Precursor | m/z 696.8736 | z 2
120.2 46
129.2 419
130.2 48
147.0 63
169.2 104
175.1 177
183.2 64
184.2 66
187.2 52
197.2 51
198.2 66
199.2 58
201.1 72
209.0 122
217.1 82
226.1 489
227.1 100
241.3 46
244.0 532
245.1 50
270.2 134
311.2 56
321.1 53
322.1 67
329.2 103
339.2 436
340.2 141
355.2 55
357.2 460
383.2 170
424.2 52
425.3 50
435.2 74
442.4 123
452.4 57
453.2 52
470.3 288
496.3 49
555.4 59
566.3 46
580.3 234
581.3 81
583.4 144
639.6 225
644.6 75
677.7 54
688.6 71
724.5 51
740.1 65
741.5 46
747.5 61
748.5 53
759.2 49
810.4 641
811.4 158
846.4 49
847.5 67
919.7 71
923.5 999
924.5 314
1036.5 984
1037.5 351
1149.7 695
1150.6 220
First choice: DKLLLDDYLER (99%)
Mods: none
Chemical formula: C62H101N15O21
Calculated mass: 1391.7296 Da
Mass error: +2.2 ppm
Matched intensity: 71%
Bonds covered: 7 of 10
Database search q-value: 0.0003
Stretches of unproven order: Y8-E10
Annotated peaks:
120.2 46 ?
129.2 419 ?
130.2 48 ?
147.0 63 ?
169.2 104 ?
175.1 177 y1
183.2 64 ?
184.2 66 ?
187.2 52 ?
197.2 51 ?
198.2 66 ?
199.2 58 ?
201.1 72 ?
209.0 122 ?
217.1 82 ?
226.1 489 b2-H2O
227.1 100 ?
241.3 46 ?
244.0 532 b2
245.1 50 ?
270.2 134 ?
311.2 56 ?
321.1 53 ?
322.1 67 ?
329.2 103 a3
339.2 436 b3-H2O or y5-H2O^2
340.2 141 ?
355.2 55 ?
357.2 460 b3
383.2 170 ?
424.2 52 ?
425.3 50 ?
435.2 74 ?
442.4 123 a4
452.4 57 b4-H2O
453.2 52 ?
470.3 288 b4
496.3 49 ?
555.4 59 a5
566.3 46 ?
580.3 234 y4
581.3 81 y4 13C
583.4 144 b5
639.6 225 y10^2
644.6 75 ?
677.7 54 ?
688.6 71 ?
724.5 51 ?
740.1 65 ?
741.5 46 ?
747.5 61 ?
748.5 53 ?
759.2 49 ?
810.4 641 y6
811.4 158 y6 13C
846.4 49 ?
847.5 67 ?
919.7 71 ?
923.5 999 y7
924.5 314 y7 13C
1036.5 984 y8
1037.5 351 y8 13C
1149.7 695 y9
1150.6 220 y9 13C

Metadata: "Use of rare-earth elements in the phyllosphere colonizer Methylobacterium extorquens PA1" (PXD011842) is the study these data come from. Material from Methylorubrum extorquens PA1 was analysed. Experimental condition: strain: PA1; material: bacterial cells. Peptides were produced with trypsin as the protease. Spectra were recorded on Orbitrap Fusion using HCD fragmentation. The fragment scans are low resolution (about ±0.5 m/z).